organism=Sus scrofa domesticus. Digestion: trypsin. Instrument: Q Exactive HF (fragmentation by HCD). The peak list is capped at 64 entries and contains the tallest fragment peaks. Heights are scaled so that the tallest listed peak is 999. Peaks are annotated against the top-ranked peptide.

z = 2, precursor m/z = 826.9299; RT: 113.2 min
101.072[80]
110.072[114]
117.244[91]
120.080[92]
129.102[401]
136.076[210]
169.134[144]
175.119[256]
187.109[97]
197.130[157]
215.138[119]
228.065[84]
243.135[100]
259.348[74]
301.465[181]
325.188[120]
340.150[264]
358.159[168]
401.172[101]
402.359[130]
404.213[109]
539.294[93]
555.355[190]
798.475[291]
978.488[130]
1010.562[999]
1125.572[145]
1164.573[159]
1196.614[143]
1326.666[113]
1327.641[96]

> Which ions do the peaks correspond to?
y1+ (175.119), y5+ (555.355), y8+ (798.475), y10+ (1010.562), y11+ (1125.572), y12+ (1196.614), b2+ (243.135), b3+ (358.159), b3-H2O+ (340.150), a2+ (215.138)

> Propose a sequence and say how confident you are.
{"ELDVADPDGSVPLGLR": 0.99}

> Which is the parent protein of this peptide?
Leiomodin-1 (A0A8D0XJK0), residues 35 to 50 (not unique: other genes encoding it, 10).